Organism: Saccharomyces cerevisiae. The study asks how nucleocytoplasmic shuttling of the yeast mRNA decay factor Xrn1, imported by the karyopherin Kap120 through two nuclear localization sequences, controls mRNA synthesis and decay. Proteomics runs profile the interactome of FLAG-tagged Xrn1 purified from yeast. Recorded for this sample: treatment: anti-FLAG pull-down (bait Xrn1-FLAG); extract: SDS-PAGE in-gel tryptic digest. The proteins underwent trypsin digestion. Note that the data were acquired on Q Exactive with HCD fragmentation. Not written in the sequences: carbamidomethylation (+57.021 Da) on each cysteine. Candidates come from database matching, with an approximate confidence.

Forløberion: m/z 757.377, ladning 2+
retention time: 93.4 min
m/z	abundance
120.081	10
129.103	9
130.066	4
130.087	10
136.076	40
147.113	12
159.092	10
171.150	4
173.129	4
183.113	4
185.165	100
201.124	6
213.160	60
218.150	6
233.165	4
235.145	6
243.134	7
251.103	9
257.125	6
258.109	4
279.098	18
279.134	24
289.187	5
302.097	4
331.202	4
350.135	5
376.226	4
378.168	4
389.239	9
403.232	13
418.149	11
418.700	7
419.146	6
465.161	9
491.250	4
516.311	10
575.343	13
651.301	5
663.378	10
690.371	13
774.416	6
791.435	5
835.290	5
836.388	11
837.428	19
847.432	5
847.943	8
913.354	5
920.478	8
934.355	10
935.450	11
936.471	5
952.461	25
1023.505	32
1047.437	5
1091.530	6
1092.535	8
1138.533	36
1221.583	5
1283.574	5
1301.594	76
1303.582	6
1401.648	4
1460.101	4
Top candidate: IVYDADFDSVLEK
Match confidence: 0.99
From protein: Clustered mitochondria protein 1 (CLU1, Q03690); Position in protein: 534-546; Protein's organism: Saccharomyces cerevisiae; Order not shown by the fragments: I1-V2, S9-V10, L11-E12
What each peak is:
| m/z | ion |
|---|---|
| 147.113 | y1 |
| 389.239 | y3 |
| 575.343 | y5 |
| 690.371 | y6 |
| 837.428 | y7 |
| 952.461 | y8 |
| 1023.505 | y9 |
| 1138.533 | y10 |
| 1301.594 | y11 |
| 651.301 | y11^2 |
| 213.160 | b2 |
| 376.226 | b3 |
| 491.250 | b4 |
| 129.103 | y1-18 |
| 130.087 | y1-17 |
| 935.450 | y8-17 |
| 1283.574 | y11-18 |
| 185.165 | a2 |
| 243.134 | LE internal |
| 251.103 | YD-28 internal |
| 279.098 | YD internal |
| 302.097 | DAD internal |
| 350.135 | YDA internal |
| 378.168 | VYD internal |
| 465.161 | YDAD internal |
| 120.081 | imm F |
| 136.076 | imm Y |